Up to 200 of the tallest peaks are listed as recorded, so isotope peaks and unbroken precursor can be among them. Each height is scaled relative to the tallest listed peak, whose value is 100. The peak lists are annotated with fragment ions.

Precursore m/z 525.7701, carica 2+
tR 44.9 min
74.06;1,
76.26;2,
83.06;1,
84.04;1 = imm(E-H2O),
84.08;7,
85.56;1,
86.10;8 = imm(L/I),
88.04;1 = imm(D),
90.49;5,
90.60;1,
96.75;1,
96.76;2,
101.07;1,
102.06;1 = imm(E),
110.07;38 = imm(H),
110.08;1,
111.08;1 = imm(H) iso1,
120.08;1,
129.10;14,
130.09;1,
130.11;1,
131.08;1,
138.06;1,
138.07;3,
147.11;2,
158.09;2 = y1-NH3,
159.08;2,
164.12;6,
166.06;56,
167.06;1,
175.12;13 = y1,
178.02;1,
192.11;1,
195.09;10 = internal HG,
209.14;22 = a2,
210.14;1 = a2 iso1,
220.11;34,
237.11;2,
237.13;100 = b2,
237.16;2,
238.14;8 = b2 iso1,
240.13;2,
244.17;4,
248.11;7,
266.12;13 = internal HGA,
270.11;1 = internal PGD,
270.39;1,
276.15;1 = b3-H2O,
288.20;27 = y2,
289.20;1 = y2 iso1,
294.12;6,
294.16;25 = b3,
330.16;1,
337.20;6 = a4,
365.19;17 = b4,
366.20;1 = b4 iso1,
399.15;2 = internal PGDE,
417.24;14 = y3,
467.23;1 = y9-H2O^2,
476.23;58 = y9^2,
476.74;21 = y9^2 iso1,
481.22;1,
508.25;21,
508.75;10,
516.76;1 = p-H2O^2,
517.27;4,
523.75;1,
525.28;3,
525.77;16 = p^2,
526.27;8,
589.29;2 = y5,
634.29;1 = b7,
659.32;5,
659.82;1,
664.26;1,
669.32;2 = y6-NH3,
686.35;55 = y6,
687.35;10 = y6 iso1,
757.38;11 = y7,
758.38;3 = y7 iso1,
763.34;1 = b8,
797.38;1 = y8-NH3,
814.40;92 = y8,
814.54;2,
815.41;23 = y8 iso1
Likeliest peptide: VHGAPGDEIR
Reliability: 0.99
Other possibilities: -
Modifications: none; Elemental formula: C44H71N15O15; Mass error: +0.2 ppm; Explained intensity: 73%; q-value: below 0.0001; From protein: Superoxide dismutase [Cu-Zn] (TRIADDRAFT_38351, B3S9R7); Neutral mass: 1049.526 Da; Residues whose order the peaks leave open: G6-D7

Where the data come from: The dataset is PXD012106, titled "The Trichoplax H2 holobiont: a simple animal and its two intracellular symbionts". The analysed material came from Trichoplax sp. H2. Conditions of this sample: material: whole animals. The peptides come from proteins digested with trypsin. The spectra come from Q Exactive, and fragmentation was by HCD.